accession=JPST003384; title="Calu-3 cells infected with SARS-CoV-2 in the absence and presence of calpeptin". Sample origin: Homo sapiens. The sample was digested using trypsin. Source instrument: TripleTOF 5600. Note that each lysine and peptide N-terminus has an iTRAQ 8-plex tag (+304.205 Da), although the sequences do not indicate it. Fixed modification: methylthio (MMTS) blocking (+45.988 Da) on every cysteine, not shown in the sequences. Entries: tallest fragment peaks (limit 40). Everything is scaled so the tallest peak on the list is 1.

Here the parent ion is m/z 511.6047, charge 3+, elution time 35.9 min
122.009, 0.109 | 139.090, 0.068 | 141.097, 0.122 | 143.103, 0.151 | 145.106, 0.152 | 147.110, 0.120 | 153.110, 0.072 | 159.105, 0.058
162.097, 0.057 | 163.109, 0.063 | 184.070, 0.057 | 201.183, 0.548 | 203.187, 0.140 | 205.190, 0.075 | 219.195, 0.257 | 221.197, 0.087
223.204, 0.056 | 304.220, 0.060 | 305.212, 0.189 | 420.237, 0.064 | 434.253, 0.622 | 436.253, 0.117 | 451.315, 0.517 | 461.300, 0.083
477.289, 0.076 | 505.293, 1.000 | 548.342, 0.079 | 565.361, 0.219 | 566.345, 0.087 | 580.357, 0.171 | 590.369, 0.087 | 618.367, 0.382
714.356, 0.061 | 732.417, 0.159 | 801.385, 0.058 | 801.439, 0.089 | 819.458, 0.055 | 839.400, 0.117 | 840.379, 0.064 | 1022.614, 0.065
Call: EALNSCNK (very strong)
Molecular formula: C49[13C]14H109N17[15N]2O20S2 | Calculated monoisotopic mass: 1531.7948 Da | Error: -1.7 ppm | Matched intensity: 53% | Bonds covered: 7 of 7 | Protein match: Nucleolin (NCL, P19338)
Fragment assignments:
451.315	y1+
565.361	y2+
714.356	y3+
801.385	y4+
434.253	b1+
505.293	b2+
618.367	b3+
732.417	b4+
819.458	b5+
548.342	y2-NH3+
801.439	b5-H2O+
477.289	a2+
305.212	whole tag